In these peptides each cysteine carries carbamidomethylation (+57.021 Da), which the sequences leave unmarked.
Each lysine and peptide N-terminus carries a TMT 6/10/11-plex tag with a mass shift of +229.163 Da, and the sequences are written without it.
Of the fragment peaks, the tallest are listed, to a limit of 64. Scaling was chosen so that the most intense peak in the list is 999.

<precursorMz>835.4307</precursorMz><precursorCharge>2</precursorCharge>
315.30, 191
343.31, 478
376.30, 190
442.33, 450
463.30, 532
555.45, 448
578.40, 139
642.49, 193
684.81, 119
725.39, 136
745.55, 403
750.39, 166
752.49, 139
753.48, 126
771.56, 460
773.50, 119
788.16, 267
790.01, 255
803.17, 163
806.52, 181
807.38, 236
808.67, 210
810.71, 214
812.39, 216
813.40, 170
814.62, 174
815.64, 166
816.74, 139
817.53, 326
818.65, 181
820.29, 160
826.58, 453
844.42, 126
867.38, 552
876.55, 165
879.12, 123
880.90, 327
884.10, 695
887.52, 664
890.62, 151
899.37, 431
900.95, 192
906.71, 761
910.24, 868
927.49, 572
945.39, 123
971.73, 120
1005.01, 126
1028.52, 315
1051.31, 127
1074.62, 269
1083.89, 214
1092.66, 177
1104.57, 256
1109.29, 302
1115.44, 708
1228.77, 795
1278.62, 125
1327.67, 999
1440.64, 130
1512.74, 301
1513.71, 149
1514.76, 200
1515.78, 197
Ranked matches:
1. IVLSESSFWCGR (99%)
Modified residues: only the fixed ones
Elemental formula: C72[13C]4H117N18[15N]O21S
Share of listed intensity explained: 37%
Cleavages seen: 9 of 11
Residues whose order the peaks leave open: C10-R12
Assignments: 578.40 y4, 725.39 y5, 812.39 y6, 899.37 y7, 1028.52 y8, 1115.44 y9, 1228.77 y10, 1327.67 y11, 343.31 b1, 442.33 b2, 555.45 b3, 642.49 b4, 771.56 b5, 1092.66 b8, 1278.62 b9, 1074.62 b8-H2O, 315.30 a1, 826.58 prec-H2O 2+

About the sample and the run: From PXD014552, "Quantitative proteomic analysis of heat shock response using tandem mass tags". Material from Saccharomyces cerevisiae was analysed. Fragment masses are of low resolution, good to about 0.5 m/z.